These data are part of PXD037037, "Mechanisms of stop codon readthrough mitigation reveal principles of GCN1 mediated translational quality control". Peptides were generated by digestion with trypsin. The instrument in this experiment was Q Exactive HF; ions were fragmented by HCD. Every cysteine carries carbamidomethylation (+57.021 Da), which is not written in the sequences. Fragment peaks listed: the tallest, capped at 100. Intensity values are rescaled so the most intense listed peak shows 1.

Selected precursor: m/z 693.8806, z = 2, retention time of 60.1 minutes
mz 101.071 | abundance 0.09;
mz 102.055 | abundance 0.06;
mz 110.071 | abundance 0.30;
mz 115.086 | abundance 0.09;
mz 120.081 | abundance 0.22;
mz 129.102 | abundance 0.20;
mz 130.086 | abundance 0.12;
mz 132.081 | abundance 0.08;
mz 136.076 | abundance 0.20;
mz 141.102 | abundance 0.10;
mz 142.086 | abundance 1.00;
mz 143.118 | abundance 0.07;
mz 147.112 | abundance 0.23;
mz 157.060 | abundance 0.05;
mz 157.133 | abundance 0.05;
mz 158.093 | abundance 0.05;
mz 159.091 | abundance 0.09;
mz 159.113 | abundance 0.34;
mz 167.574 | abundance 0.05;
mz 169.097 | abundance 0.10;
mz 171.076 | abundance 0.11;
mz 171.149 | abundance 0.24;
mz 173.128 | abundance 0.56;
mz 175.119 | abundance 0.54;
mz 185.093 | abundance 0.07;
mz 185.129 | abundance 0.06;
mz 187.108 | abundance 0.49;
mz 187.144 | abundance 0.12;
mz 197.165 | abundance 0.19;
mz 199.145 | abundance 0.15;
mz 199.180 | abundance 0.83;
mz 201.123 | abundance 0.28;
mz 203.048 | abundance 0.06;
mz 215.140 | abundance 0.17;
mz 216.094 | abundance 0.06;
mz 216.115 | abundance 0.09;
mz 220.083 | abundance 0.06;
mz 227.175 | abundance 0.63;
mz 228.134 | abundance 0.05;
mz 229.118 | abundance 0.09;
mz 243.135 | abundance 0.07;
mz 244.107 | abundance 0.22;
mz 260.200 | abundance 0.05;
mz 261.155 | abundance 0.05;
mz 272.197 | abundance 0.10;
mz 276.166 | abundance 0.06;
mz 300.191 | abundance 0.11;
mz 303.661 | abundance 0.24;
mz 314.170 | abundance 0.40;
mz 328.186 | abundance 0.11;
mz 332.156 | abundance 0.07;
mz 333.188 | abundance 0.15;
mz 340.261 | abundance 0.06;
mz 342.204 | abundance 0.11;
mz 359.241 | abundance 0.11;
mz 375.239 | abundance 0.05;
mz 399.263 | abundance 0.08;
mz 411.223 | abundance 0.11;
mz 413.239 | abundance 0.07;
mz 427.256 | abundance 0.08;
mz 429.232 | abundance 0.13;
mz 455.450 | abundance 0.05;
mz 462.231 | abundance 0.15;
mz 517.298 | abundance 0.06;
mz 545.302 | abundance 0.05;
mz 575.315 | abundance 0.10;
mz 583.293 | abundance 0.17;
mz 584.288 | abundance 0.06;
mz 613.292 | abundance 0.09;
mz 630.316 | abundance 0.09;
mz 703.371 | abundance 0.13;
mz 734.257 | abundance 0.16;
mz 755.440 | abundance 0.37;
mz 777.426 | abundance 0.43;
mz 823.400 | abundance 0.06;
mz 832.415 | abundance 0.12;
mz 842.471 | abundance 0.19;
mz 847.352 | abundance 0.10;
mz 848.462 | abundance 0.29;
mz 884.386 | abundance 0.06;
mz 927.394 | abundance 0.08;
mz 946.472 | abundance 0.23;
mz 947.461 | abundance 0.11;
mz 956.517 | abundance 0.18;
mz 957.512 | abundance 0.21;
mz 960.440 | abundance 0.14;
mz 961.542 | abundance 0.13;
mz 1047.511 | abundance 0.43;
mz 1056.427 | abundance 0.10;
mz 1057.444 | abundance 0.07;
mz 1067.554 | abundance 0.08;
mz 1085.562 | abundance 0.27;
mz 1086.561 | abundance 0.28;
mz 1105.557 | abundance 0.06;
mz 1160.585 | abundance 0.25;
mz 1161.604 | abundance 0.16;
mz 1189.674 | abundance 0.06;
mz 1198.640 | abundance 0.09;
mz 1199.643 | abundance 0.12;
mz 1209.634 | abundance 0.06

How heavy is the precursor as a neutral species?
Take the m/z, subtract 1.00728, multiply what remains by 2, and you get 1385.747 Da.

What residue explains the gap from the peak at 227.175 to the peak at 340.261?
For a gap of 113.086, the match is leucine or isoleucine (L/I), with residue mass 113.084.

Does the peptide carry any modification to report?
No, none.

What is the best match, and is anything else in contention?
ILLTNEQLESAR
Confidence in the match: high, 99%
Other contenders: -

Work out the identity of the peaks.
101.071 -> imm. Q; 102.055 -> imm. E; 158.093 -> y(1)-17; 175.119 -> y(1); 199.180 -> a(2); 227.175 -> b(2); 333.188 -> y(3); 340.261 -> b(3); 462.231 -> y(4); 575.315 -> y(5); 703.371 -> y(6); 832.415 -> y(7); 946.472 -> y(8); 1047.511 -> y(9); 1160.585 -> y(10)

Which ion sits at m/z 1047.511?
The peak at m/z 1047.511 belongs to y(9), i.e. the last 9 residues (TNEQLESAR), charge 1+.

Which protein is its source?
Sideroflexin-1 (SFXN1, Q9H9B4, Homo sapiens), residues 37 to 48.